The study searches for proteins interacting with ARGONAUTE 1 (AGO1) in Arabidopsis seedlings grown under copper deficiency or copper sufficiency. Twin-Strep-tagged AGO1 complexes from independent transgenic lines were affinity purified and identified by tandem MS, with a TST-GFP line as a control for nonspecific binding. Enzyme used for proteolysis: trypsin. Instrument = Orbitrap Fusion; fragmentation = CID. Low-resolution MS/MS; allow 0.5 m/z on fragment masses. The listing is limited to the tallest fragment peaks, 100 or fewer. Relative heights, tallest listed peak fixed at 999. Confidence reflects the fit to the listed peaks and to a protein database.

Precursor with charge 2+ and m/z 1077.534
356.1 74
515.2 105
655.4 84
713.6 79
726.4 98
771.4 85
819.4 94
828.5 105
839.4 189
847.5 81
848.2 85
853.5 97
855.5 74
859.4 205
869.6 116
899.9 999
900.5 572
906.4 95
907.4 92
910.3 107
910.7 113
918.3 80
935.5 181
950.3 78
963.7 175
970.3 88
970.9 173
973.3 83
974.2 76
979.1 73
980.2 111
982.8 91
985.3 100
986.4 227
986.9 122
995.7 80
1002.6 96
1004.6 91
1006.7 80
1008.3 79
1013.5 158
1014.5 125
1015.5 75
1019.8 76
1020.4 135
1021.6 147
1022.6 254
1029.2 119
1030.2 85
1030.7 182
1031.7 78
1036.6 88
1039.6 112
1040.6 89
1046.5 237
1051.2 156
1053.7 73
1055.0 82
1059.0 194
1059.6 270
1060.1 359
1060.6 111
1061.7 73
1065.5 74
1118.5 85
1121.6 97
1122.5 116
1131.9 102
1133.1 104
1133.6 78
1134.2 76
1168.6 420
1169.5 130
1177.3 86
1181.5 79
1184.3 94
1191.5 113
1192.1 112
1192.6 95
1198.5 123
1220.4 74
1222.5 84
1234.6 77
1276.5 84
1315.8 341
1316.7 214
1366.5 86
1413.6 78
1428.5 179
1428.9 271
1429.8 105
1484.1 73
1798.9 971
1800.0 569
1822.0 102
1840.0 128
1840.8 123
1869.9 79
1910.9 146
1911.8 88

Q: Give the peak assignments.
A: 515.2 y5+ | 906.4 y8+ | 1021.6 y9+ | 1168.6 y10+ | 1315.8 y11+ | 1428.9 y12+ | 771.4 y13++ | 1798.9 y15+ | 899.9 y15++ | 1869.9 y16+ | 935.5 y16++ | 970.9 y17++ | 1006.7 y18++ | 356.1 b5+ | 726.4 b8+ | 839.4 b9+ | 986.4 b10+ | 1133.6 b11+ | 1840.0 b17+ | 1910.9 b18+ | 1822.0 b17-H2O+ | 1169.5 y10+ isotope | 1316.7 y11+ isotope | 1429.8 y12+ isotope | 1800.0 y15+ isotope | 1911.8 b18+ isotope

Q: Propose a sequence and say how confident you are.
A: AAAAAPC(cam)ILFFDEFDSIAPK (confidence 0.99)

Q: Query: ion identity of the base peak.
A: m/z 899.9 is labelled y15++, which refers to the last 15 residues (PCILFFDEFDSIAPK), charge 2+.

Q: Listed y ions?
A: y5, y8, y9, y10, y11, y12, y13, y15, y16, y17 and y18.

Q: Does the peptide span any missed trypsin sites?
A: No missed sites.

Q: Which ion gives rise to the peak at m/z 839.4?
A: That peak, m/z 839.4, is b9+: the first 9 residues (AAAAAPCIL), charge 1+.